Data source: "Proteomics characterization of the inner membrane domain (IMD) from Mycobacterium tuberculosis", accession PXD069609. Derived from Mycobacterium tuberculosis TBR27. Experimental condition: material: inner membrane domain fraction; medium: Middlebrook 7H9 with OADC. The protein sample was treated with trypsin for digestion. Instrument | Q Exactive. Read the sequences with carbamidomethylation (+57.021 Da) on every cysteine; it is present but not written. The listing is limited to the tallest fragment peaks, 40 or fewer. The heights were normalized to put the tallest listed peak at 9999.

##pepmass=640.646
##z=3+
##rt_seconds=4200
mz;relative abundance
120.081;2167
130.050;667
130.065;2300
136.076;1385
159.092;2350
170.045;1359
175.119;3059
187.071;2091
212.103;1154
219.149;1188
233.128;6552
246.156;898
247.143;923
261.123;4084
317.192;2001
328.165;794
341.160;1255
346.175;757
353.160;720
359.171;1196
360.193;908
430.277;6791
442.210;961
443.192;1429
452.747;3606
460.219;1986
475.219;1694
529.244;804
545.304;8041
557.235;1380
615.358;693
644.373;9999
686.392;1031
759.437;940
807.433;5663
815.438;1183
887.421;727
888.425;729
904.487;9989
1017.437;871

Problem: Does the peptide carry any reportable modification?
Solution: No, none.

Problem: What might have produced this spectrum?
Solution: NPFTPSWGEPYVDIAAR
Reliability: 99%
Also possible: nothing close

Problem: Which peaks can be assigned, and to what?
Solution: Imm-F at 120.081; Imm-Y at 136.076; Imm-W at 159.092; y_1 at 175.119; internal GE at 187.071; b_2 at 212.103; internal PY-CO at 233.128; y_2 at 246.156; internal PY at 261.123; y_3 at 317.192; internal PFT-H2O at 328.165; b_3-H2O at 341.160; internal PFT at 346.175; b_3 at 359.171; internal PYV at 360.193; y_4 at 430.277; b_4-H2O at 442.210; b_4-NH3 at 443.192; y_8 2+ at 452.747; b_4 at 460.219; internal PYVD at 475.219; y_5 at 545.304; internal PSWGE at 557.235; y_6 at 644.373; y_7 at 807.433; y_8 at 904.487

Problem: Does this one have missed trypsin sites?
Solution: No, none.

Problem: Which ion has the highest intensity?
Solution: The peak at m/z 644.373 belongs to y_6, i.e. the last 6 residues (VDIAAR), charge 1+.

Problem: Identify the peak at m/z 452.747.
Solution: Assignment for m/z 452.747: y_8 2+, i.e. the last 8 residues (PYVDIAAR), charge 2+.